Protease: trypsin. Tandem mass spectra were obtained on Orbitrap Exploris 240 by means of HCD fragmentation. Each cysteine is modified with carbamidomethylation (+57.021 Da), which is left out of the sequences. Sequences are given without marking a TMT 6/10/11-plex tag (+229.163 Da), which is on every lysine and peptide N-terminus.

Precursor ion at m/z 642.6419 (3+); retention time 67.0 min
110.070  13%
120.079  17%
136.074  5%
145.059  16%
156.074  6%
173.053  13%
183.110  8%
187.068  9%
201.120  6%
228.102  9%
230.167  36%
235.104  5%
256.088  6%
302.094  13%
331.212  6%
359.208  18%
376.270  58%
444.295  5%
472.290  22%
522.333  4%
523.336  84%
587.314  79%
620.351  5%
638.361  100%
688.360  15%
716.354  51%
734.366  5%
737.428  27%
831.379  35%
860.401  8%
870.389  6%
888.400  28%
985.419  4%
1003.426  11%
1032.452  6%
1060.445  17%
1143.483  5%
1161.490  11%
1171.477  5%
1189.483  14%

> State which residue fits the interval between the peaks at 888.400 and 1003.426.
Measured gap 115.026 versus residue mass 115.027: a match to aspartate (D).

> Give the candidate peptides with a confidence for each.
ELDEN[+0.9840]GDGEVDFK - near certain, 99%

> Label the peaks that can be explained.
- y3, 638.361
- y2, 523.336
- b3, 587.314
- y1, 376.270
- b4, 716.354
- tag ion, 230.167
- b5, 831.379
- b6, 888.400
- y4, 737.428
- b2, 472.290
- b1, 359.208
- b8, 1060.445
- imm. F, 120.079
- int N[+0.9840]G-CO, 145.059
- a4, 688.360
- b9, 1189.483
- int N[+0.9840]G, 173.053
- int EN[+0.9840]G, 302.094
- a9, 1161.490
- b7, 1003.426
- int GE, 187.068
- a6, 860.401
- a1, 331.212
- a8, 1032.452
- b6-H2O, 870.389
- y3-H2O, 620.351
- a2, 444.295
- b9-H2O, 1171.477
- b7-H2O, 985.419

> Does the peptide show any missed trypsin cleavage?
None were missed.

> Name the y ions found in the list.
y1, y2, y3 and y4.

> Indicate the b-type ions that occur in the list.
b1, b2, b3, b4, b5, b6, b7, b8 and b9.